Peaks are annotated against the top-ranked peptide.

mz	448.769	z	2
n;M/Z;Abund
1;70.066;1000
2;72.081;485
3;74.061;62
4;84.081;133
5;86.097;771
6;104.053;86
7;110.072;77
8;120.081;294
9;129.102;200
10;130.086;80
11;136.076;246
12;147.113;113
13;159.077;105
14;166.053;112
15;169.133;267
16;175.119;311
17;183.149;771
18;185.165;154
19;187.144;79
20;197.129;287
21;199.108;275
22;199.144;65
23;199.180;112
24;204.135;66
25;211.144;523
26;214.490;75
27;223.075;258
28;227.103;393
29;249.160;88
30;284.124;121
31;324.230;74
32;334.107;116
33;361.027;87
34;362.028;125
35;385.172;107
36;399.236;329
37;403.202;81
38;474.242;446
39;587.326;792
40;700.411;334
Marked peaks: 175.119: y1, 403.202: y3, 474.242: y4, 587.326: y5, 700.411: y6, 399.236: y7++, 197.129: b2, 169.133: a2, 183.149: PL-CO internal, 211.144: PL internal, 324.230: PLL internal, 70.066: P immonium, 72.081: V immonium, 86.097: L/I immonium
Leading candidate: VPLLANNR, almost certain, 99%
Chemical formula: C39H69N13O11 | Intensity explained: 64% | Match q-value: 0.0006 | Peptide ends: one end was not made by the enzyme

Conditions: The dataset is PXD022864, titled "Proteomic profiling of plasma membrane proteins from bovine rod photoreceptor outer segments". Species listed for the study: Bos taurus and Mus musculus. The sample: material: retina serial section; section number: 2. Enzyme used for proteolysis: trypsin. Setup: Q Exactive HF, HCD.